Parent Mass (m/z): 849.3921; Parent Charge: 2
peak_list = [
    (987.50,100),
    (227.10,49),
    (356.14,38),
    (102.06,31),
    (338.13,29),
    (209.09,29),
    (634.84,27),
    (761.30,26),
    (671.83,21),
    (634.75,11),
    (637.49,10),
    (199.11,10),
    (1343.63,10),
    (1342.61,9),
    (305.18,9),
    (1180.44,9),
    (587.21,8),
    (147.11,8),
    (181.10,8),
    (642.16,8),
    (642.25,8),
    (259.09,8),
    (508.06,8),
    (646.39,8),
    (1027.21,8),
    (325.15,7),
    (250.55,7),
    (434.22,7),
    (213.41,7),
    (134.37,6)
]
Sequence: EPEPEEPEDVLESAK (prob. 90%)
Modified residues: none
Formula: C72H112N16O31
Precursor error: +1.0 ppm
Matched intensity: 67%
Bond coverage: 6 of 14
From protein: Dynein axonemal intermediate chain 4 (DNAI4, Q5VTH9)
Residues: 431-445
Organism: Homo sapiens
Order not shown by the fragments: E1-P2, P4-E6, P7-L11, S13-A14
Peak labels: a1 102.06, y1 147.11, a2 199.11, b2-H2O 209.09, b2 227.10, int EE 259.09, y3 305.18, b3-H2O 338.13, b3 356.14, y4 434.22, y12++ 671.83, y9 987.50, y12 1342.61

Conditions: This one is from Homo sapiens. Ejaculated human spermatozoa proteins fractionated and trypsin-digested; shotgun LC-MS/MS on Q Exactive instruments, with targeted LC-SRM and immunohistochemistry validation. The sample: material: ejaculated spermatozoa. The proteins had been digested by trypsin. Method used for fragmentation: HCD.